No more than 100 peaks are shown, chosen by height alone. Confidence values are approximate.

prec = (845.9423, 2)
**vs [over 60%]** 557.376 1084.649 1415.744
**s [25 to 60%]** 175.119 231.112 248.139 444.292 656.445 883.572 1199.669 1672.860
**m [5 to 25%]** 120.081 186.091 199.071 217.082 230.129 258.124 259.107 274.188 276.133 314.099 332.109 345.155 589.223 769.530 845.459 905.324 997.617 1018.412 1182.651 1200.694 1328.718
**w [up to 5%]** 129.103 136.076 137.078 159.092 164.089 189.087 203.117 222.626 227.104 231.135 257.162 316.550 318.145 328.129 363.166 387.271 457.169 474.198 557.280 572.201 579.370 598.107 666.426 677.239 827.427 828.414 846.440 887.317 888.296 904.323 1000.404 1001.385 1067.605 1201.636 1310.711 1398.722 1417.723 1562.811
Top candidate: QFSEDSNNLVLGLVR
Estimated confidence: 99%
PTMs: none
Chemical formula: C73H119N21O25
Mass error: +0.9 ppm
Source protein: Short chain dehydrogenase (BJF96_g1729, A0A2J8F3Z6)
Location: 20-34
Explained peaks:
imm. F: 120.081
y1: 175.119
int SE-CO: 189.087
int SE-H2O: 199.071
int SE: 217.082
a2: 248.139
y2-NH3: 257.162
b2-H2O: 258.124
b2-NH3: 259.107
y2: 274.188
b2: 276.133
int SED-H2O: 314.099
int SED: 332.109
b3-H2O: 345.155
b3: 363.166
y3: 387.271
y4: 444.292
b4-H2O: 474.198
y5: 557.376
b5-H2O: 589.223
y6: 656.445
b6-NH3: 677.239
y7: 769.530
y8: 883.572
b8-NH3: 905.324
y9: 997.617
b9-NH3: 1018.412
y10: 1084.649
y11-NH3: 1182.651
y11: 1199.669
y12-H2O: 1310.711
y12: 1328.718
y13-NH3: 1398.722
y13: 1415.744
y14: 1562.811

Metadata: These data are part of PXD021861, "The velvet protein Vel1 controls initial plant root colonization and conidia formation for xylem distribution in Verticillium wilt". Organism: Verticillium dahliae JR2. Conditions of this sample: strain: JR2; material: mycelium; medium: potato dextrose medium; time: 72 h growth; extract: GFP-Trap affinity pull-down. Digestion enzyme: trypsin. Spectra were acquired on Q Exactive HF. Processing: isotope clusters collapsed and converted to charge 1; other peaks left as measured.